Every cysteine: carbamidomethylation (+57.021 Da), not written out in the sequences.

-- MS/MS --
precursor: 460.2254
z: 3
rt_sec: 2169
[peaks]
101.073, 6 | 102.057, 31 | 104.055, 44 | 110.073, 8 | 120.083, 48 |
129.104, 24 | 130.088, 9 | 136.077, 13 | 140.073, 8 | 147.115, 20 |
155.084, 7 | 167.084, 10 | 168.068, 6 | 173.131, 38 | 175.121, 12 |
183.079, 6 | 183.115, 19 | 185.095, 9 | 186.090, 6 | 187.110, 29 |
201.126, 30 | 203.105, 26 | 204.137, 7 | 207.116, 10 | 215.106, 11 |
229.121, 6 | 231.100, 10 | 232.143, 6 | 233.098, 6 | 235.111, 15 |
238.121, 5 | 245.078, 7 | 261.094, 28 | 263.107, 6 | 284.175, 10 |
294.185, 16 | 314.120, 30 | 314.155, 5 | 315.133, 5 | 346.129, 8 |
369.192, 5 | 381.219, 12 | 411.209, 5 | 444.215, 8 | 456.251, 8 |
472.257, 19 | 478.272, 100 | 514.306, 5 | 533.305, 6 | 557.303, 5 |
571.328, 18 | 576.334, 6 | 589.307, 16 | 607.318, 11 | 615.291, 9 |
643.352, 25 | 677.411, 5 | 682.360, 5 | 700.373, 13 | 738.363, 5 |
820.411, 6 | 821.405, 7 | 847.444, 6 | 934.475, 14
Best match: TEDVSFEVSTHK
Conf.: 99%
Other possibilities: none close
Modifications: none; Formula: C59H91N15O23; Calculated monoisotopic mass: 1377.6412 Da; Mass error: +9.5 ppm; Intensity explained: 29%; Bonds covered: 9 of 11; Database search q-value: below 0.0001; Observed mass: 1377.654 Da; Residues whose order the peaks leave open: T1-E2, S9-T10
Interpreted peaks:
y1: 147.115
y2: 284.175
y4: 472.257
y5: 571.328
y6: 700.373
y7: 847.444
y8: 934.475
b2: 231.100
b3: 346.129
y1-18: 129.104
y1-17: 130.088
y6-18: 682.360
a2: 203.105
imm(E): 102.057
imm(H): 110.073
imm(F): 120.083

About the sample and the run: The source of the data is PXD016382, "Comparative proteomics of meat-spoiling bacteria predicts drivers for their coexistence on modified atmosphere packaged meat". Experimental condition: material: bacterial cells; medium: meat simulation medium; time: exponential growth phase. For digestion, trypsin was used. Fragmentation: HCD; instrument: Q Exactive HF-X.